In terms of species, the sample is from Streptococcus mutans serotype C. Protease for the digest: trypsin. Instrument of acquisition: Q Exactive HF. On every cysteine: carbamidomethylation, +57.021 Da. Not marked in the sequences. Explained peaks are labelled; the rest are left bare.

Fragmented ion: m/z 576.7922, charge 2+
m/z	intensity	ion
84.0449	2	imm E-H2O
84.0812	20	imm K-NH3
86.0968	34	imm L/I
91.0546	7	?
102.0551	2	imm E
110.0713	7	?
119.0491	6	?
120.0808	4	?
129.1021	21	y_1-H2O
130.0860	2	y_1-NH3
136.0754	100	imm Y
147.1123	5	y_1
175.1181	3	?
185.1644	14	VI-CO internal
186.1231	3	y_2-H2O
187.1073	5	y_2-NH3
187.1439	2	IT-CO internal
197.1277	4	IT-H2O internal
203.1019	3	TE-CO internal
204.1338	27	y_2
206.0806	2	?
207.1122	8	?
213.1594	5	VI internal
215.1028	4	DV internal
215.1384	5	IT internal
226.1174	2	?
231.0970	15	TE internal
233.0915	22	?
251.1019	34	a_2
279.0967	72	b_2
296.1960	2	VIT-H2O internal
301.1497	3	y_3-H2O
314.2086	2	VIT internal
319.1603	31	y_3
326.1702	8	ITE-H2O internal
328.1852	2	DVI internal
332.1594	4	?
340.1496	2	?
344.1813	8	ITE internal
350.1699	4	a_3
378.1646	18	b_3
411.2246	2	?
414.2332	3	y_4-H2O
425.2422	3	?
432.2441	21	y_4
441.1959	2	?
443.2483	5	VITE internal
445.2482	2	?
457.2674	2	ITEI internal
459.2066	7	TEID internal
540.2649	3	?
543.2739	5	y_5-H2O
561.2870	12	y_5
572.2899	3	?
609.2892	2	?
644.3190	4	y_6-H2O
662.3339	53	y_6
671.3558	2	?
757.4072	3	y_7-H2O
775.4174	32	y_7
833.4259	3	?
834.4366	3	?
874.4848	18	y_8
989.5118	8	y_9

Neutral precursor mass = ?
By the relation M = (m/z − 1.00728) × 2, M is 1151.570 Da.

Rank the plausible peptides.
YDVITEIDGK
Reliability: confident, 99%

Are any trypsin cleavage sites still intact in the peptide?
There are none.

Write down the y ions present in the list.
y1, y2, y3, y4, y5, y6, y7, y8 and y9.